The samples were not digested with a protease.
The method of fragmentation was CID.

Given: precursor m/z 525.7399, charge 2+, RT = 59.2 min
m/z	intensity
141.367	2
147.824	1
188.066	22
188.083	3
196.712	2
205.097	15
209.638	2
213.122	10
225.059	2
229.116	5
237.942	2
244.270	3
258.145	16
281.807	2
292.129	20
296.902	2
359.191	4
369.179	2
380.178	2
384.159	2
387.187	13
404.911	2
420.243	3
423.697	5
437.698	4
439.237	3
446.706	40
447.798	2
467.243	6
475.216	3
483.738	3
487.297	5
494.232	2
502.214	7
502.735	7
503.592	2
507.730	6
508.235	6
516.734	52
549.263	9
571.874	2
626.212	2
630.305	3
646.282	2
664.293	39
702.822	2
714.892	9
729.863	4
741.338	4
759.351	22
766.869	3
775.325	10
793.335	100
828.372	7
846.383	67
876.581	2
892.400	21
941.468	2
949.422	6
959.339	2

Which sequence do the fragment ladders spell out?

Charge 2+ and m/z 525.7399 put the neutral mass of the precursor at 1049.465 Da.

From a start of water plus a proton (19.018), the y ions read from the C-terminal end:
y1 205.097: +186.079 = W
y2 292.129: +87.032 = S
y4 549.263: +257.134 = a gap, perhaps A + W, or E + K, or R + T
y5 664.293: +115.030 = D
y6 793.335: +129.042 = E
y7 892.400: +99.065 = V
y8 949.422: +57.022 = G
Gap between the last y ion and the whole peptide (MH+): 101.05 = T

For the b series, read from the N-terminus and start from a proton (1.007):
b ion 258.145: +257.138 = a gap, perhaps E + K, or R + T
b ion 387.187: +129.042 = E
b ion 502.214: +115.027 = D
b ion 630.305: +128.091 = K
b ion 759.351: +129.046 = E
b ion 846.383: +87.032 = S
What is left from the last b ion to MH+ less water: 186.08 = W

This spectrum was matched to TGVEDKESW, which has a computed mass of 1049.467 Da.

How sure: firm, 99%
Ion assignments: 205.097 [y1], 229.116 [internal VE], 258.145 [b3], 292.129 [y2], 359.191 [a4], 369.179 [b4-H2O], 380.178 [b7++], 387.187 [b4], 423.697 [b8++], 437.698 [y7-H2O++], 446.706 [y7++], 475.216 [y8++], 502.214 [b5], 516.734 [precursor-H2O++], 549.263 [y4], 630.305 [b6], 646.282 [y5-H2O], 664.293 [y5], 741.338 [b7-H2O], 759.351 [b7], 775.325 [y6-H2O], 793.335 [y6], 828.372 [b8-H2O], 846.383 [b8], 892.400 [y7], 949.422 [y8]